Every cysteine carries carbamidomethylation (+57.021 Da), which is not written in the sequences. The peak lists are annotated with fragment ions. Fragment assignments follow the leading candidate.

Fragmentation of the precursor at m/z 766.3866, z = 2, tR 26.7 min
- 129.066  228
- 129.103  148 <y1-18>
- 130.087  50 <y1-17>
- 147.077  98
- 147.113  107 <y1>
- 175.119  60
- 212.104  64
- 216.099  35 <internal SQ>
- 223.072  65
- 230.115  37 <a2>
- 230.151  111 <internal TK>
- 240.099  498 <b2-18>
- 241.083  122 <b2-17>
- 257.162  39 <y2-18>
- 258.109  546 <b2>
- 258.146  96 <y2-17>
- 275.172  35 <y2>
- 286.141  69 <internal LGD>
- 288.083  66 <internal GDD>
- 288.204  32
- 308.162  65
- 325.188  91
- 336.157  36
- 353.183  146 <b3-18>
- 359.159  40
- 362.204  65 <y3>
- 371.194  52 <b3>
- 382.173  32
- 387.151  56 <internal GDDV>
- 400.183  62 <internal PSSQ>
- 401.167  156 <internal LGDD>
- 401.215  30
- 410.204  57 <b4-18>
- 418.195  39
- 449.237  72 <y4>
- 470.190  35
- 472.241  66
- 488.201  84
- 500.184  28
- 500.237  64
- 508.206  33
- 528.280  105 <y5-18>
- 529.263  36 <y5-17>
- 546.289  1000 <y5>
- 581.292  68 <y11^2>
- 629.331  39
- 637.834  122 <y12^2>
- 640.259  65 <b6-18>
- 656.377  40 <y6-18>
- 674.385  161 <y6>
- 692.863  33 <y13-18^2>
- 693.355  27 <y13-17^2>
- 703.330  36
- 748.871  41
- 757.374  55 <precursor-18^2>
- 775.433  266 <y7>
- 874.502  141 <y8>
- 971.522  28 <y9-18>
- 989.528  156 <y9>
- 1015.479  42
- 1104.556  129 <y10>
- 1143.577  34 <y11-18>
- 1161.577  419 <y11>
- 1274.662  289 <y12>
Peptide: EQLGDDVTKPSSQK, 0.99
Formula: C63H106N18O26
Calculated mass: 1530.7526 Da
Error: +4.0 ppm
Cleavages seen: 12 of 13
Protein match: Diacylglycerol kinase eta (DGKH, Q86XP1)
Location: 597-610
Observed mass: 1530.759 Da
Order not fixed by the main ion series: E1-Q2

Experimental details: In terms of species, the sample is from Homo sapiens. Sample details: clinical group: histologically normal; time: adult; material: frontal cortex; extract: basic reversed-phase peptide fractionation; method: basic reversed-phase fractionation, LTQ Orbitrap Elite; fraction: 12. The peptides come from proteins digested with trypsin. Fragmentation: HCD.